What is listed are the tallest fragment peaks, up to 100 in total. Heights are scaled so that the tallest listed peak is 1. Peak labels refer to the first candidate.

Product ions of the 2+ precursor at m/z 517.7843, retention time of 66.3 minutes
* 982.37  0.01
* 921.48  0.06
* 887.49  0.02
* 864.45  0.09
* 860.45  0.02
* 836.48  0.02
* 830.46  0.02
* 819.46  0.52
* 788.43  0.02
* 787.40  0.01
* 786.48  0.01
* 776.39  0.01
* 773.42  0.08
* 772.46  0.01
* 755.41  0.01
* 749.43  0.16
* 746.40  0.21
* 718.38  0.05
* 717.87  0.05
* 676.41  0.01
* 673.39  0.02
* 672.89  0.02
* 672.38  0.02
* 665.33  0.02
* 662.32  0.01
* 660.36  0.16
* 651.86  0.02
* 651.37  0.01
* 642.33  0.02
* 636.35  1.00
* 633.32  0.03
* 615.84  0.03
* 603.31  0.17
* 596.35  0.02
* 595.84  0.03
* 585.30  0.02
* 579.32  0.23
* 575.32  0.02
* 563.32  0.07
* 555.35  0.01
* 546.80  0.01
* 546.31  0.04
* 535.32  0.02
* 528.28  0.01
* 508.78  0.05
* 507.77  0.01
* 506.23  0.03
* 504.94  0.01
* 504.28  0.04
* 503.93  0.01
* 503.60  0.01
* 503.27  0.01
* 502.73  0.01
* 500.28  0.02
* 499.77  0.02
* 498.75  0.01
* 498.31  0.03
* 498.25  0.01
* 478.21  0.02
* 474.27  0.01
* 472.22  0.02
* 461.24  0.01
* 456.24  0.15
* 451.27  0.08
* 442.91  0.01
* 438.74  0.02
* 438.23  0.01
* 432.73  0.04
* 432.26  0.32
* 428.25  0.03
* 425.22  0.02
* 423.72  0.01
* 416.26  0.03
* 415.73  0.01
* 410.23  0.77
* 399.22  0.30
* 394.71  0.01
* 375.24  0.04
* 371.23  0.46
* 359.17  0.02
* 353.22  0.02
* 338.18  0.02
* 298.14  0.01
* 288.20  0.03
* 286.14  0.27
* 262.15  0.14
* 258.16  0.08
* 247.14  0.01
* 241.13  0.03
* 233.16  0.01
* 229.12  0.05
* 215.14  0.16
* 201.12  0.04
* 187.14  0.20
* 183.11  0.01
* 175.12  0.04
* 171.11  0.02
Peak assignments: b2 at 171.11, y1 at 175.12, internal LS-H2O at 183.11, internal LS at 201.12, internal DI at 229.12, y2 at 262.15, b3 at 286.14, a4 at 371.23, y3 at 375.24, b4 at 399.22, y8-H2O++ at 423.72, a5 at 428.25, y4 at 432.26, y8++ at 432.73, b5-H2O at 438.23, b5 at 456.24, y9++ at 461.24, parent-H2O++ at 508.78, a6 at 575.32, y5 at 579.32, b6-H2O at 585.30, b6 at 603.31, y6 at 636.35, b7-H2O at 642.33, y7 at 749.43, b8-H2O at 755.41, b8 at 773.42, b9 at 860.45, y8 at 864.45, y9 at 921.48
Match: LGDIGFGLSR
Assignment confidence: very high
Other contenders: nothing close
Modified residues: none
Chemical formula: C46H75N13O14
Error: -1.5 ppm
Explained intensity: 53%
Bond coverage: 9 of 9
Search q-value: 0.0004

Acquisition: The protein sample was treated with trypsin for digestion. Mass spectrometer LTQ Orbitrap Velos, fragmentation CID.